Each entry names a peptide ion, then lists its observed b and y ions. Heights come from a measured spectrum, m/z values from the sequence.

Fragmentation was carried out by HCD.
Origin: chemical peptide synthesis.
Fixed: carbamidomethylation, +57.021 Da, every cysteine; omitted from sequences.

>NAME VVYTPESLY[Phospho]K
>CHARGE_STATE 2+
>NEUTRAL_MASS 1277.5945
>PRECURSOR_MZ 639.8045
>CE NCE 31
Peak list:
#1 147.113  30 (y1)
#2 199.144  420 (b2)
#3 362.207  110 (b3)
#4 390.142  190 (y2)
#5 408.681  370 (y6++)
#6 459.204  40 (y7++)
#7 463.255  50 (b4)
#8 503.227  70 (y3)
#9 590.259  220 (y4)
#10 719.301  50 (y5)
#11 816.354  999 (y6)
#12 917.402  270 (y7)
#13 1080.465  500 (y8)
#14 1179.533  40 (y9)
$$$$

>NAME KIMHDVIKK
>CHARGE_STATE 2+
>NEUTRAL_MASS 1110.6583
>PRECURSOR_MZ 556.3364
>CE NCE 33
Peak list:
#1 147.113  596 (y1)
#2 275.208  365 (y2)
#3 435.747  192 (y7++)
#4 602.387  192 (y5)
#5 625.313  211 (b5)
#6 724.381  423 (b6)
#7 739.446  461 (y6)
#8 837.465  730 (b7)
#9 870.487  999 (y7)
#10 965.560  365 (b8)
#11 983.571  519 (y8)
$$$$

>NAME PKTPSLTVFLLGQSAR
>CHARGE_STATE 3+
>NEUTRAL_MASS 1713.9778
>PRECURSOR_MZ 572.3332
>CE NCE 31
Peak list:
#1 175.119  30 (y1)
#2 226.155  40 (b2)
#3 246.156  20 (y2)
#4 316.180  40 (y6++)
#5 327.203  30 (b3)
#6 333.188  50 (y3)
#7 363.213  30 (b7++)
#8 372.722  20 (y7++)
#9 412.747  80 (b8++)
#10 446.256  20 (y8++)
#11 461.247  110 (y4)
#12 486.282  90 (b9++)
#13 511.287  20 (b5)
#14 518.268  999 (y5)
#15 542.824  50 (b10++)
#16 624.372  30 (b6)
#17 631.352  709 (y6)
#18 725.419  70 (b7)
#19 744.436  290 (y7)
#20 824.488  130 (b8)
#21 891.505  250 (y8)
#22 971.556  180 (b9)
#23 990.573  30 (y9)
#24 1084.640  120 (b10)
#25 1091.621  10 (y10)
$$$$

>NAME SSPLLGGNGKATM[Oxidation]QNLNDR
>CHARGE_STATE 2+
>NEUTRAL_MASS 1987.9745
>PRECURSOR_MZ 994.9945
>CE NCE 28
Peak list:
#1 175.119  250 (y1)
#2 385.208  250 (b4)
#3 746.352  250 (y14++)
#4 802.894  250 (y15++)
#5 907.963  999 (y17++)
#6 1007.457  125 (y8)
#7 1078.495  250 (y9)
#8 1491.697  125 (y14)
$$$$

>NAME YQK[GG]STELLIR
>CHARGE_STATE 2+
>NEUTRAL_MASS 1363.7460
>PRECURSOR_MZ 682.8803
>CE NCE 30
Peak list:
#1 175.119  290 (y1)
#2 288.203  120 (y2)
#3 292.129  320 (b2)
#4 401.287  140 (y3)
#5 514.371  140 (y4)
#6 534.267  320 (b3)
#7 537.319  240 (y8++)
#8 601.349  60 (y9++)
#9 621.299  30 (b4)
#10 643.414  110 (y5)
#11 744.461  280 (y6)
#12 831.493  999 (y7)
#13 964.473  20 (b7)
#14 1073.631  919 (y8)
#15 1077.557  30 (b8)
$$$$

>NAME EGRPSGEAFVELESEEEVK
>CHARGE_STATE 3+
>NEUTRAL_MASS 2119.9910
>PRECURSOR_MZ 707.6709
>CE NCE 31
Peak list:
#1 147.113  210 (y1)
#2 187.071  40 (b2)
#3 246.181  170 (y2)
#4 343.172  50 (b3)
#5 375.224  100 (y3)
#6 392.683  160 (b8++)
#7 466.217  300 (b9++)
#8 481.737  20 (y8++)
#9 504.266  200 (y4)
#10 515.751  180 (b10++)
#11 527.257  20 (b5)
#12 580.273  130 (b11++)
#13 584.279  40 (b6)
#14 633.309  140 (y5)
#15 636.815  40 (b12++)
#16 701.336  20 (b13++)
#17 713.321  230 (b7)
#18 720.341  609 (y6)
#19 784.358  799 (b8)
#20 849.384  599 (y7)
#21 931.427  999 (b9)
#22 962.468  470 (y8)
#23 1030.495  260 (b10)
#24 1091.510  400 (y9)
#25 1159.538  360 (b11)
#26 1190.579  120 (y10)
#27 1272.622  30 (b12)
$$$$